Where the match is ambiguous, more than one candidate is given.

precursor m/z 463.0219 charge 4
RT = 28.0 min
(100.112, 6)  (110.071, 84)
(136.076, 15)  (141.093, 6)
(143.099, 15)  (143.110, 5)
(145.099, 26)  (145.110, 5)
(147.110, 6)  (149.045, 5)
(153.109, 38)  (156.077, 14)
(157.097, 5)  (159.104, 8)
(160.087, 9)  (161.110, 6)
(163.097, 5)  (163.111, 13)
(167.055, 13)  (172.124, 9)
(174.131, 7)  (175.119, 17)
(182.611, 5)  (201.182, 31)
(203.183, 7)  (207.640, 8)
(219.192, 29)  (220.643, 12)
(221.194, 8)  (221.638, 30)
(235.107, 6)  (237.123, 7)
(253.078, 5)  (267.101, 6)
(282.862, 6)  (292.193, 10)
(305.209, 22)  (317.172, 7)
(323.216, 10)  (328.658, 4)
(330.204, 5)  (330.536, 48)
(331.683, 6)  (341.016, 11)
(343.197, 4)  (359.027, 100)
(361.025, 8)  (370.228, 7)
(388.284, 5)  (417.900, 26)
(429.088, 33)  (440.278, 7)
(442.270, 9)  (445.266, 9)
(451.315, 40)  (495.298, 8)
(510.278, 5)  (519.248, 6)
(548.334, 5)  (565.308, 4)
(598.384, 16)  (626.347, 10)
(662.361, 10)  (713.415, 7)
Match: (itraq8)-HK(itraq8)DFDFK(itraq8) (near certain, 98%)
Elemental formula: C65[13C]21H133N20[15N]3O21
Calculated monoisotopic mass: 1848.0662 Da
Error: -4.2 ppm
Bond coverage: 6 of 6
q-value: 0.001
Precursor neutral mass: 1848.058 Da
Specificity: one end was not made by the enzyme
Residues whose order the peaks leave open: none
Fragment annotation:
(100.112, 6)[none]  (110.071, 84)[immonium H]
(136.076, 15)[none]  (141.093, 6)[none]
(143.099, 15)[none]  (143.110, 5)[none]
(145.099, 26)[none]  (145.110, 5)[none]
(147.110, 6)[none]  (149.045, 5)[none]
(153.109, 38)[none]  (156.077, 14)[none]
(157.097, 5)[none]  (159.104, 8)[none]
(160.087, 9)[none]  (161.110, 6)[none]
(163.097, 5)[none]  (163.111, 13)[none]
(167.055, 13)[none]  (172.124, 9)[none]
(174.131, 7)[none]  (175.119, 17)[none]
(182.611, 5)[none]  (201.182, 31)[none]
(203.183, 7)[none]  (207.640, 8)[none]
(219.192, 29)[none]  (220.643, 12)[none]
(221.194, 8)[none]  (221.638, 30)[b1^2+]
(235.107, 6)[none]  (237.123, 7)[none]
(253.078, 5)[none]  (267.101, 6)[none]
(282.862, 6)[none]  (292.193, 10)[b2^3+]
(305.209, 22)[tag ion]  (317.172, 7)[none]
(323.216, 10)[none]  (328.658, 4)[none]
(330.204, 5)[none]  (330.536, 48)[b3^3+]
(331.683, 6)[none]  (341.016, 11)[none]
(343.197, 4)[none]  (359.027, 100)[none]
(361.025, 8)[none]  (370.228, 7)[none]
(388.284, 5)[none]  (417.900, 26)[b5^3+]
(429.088, 33)[none]  (440.278, 7)[none]
(442.270, 9)[b1]  (445.266, 9)[none]
(451.315, 40)[y1]  (495.298, 8)[b3^2+]
(510.278, 5)[none]  (519.248, 6)[none]
(548.334, 5)[none]  (565.308, 4)[none]
(598.384, 16)[y2]  (626.347, 10)[b5^2+]
(662.361, 10)[none]  (713.415, 7)[y3]

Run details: The sample was obtained from Penaeus vannamei. Sample details: material: hepatopancreas; treatment: white spot syndrome virus infection; time: 12 h post infection. Proteins were proteolysed with trypsin. Instrument of acquisition: Q Exactive HF.